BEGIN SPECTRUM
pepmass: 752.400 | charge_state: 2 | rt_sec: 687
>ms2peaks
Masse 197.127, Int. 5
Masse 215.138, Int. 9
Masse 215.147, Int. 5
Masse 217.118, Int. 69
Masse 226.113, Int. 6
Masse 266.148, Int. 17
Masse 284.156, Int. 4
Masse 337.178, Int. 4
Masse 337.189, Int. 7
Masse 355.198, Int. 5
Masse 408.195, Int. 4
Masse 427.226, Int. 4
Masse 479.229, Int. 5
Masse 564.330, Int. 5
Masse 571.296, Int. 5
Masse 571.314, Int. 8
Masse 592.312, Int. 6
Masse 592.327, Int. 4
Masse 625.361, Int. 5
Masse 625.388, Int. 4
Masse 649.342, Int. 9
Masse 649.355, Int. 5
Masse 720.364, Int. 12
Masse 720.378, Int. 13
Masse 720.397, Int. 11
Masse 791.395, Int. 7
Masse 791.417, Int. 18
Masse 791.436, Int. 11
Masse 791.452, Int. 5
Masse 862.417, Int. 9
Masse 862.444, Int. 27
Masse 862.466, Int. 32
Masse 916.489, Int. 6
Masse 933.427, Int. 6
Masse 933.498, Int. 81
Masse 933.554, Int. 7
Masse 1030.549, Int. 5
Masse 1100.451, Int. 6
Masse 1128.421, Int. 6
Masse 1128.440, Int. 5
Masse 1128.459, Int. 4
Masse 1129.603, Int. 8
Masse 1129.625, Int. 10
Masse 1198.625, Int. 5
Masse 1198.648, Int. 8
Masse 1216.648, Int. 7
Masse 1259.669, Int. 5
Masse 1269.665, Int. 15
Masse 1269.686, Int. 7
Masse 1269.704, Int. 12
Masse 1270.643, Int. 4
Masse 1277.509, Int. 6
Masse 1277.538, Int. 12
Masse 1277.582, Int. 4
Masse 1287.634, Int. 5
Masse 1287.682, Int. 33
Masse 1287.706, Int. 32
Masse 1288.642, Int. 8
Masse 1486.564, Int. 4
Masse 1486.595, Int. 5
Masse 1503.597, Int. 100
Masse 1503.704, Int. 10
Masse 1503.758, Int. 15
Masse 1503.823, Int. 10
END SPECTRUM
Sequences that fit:
1. NVLQHGAAAAPVSAPT - 0.99
Modifications: none | Chemical formula: C65H106N20O21 | Share of listed intensity explained: 40% | Protein: Interleukin-4 receptor subunit alpha (IL4R, P24394) | Residues: 557-572
Assignments:
217.12	y2
355.20	internal-APVS
564.33	a5
571.31	y6
592.33	b5
649.34	b6
720.38	b7
791.42	b8
862.44	b9
933.50	b10
1030.55	b11
1129.60	b12
1198.63	b13-H2O
1216.65	b13
1269.67	b14-H2O
1270.64	b14-NH3
1287.68	b14

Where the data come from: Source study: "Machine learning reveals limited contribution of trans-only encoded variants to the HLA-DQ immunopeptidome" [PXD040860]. organism=Homo sapiens. Experimental condition: run type: fraction series; strain: IHW09090; material: HLA-homozygous B lymphoblastoid cells; medium: RPMI with 15% fetal bovine serum and sodium pyruvate; extract: HLA-DQ-bound peptides (SPVL3 antibody affinity eluate); fraction: RP-HPLC fraction 18. No enzymatic digestion preceded the measurement of these peptides. What were the spectra measured on? TripleTOF 5600.